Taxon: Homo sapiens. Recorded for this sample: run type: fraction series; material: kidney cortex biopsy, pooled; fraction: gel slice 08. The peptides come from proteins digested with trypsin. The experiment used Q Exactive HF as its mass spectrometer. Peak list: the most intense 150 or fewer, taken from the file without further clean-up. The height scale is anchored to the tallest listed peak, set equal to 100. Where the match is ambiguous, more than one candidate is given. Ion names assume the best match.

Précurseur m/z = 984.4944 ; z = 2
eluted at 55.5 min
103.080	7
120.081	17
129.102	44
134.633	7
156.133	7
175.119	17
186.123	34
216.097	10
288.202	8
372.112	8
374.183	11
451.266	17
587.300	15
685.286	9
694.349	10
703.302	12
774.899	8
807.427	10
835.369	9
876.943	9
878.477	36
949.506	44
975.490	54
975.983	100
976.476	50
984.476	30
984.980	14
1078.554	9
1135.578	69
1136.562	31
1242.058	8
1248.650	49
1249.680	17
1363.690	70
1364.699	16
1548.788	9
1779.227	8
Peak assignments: y1 +R = 175.119, y2 +L = 288.202, y3 +Y = 451.266, y5 +NE = 694.349, y6 +L = 807.427, y7 +A = 878.477, y8 +A = 949.506, y9 +E = 1078.554, y10 +G = 1135.578, y11 +L = 1248.650, y12 +D = 1363.690, y14 +GK = 1548.788, y14++ = 774.899, y16++ +GF = 876.943, b2 +QS = 216.097, b6-H2O = 587.300, b7-NH3 = 703.302, p-H2O++ = 975.490, p-NH3++ = 975.983, int GK = 186.123, imm(F) = 120.081, p-NH3++ iso1 = 976.476, y12 iso1 = 1364.699
Peptide matches:
#1 QSGFGKDLGEAALNEYLR [99%]
Chemical formula: C86H134N24O29 | Share of listed intensity explained: 76% | Cleavages seen: 13 of 17 | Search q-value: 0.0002 | Source protein: Cytosolic 10-formyltetrahydrofolate dehydrogenase (ALDH1L1, O75891) | Taxon: Homo sapiens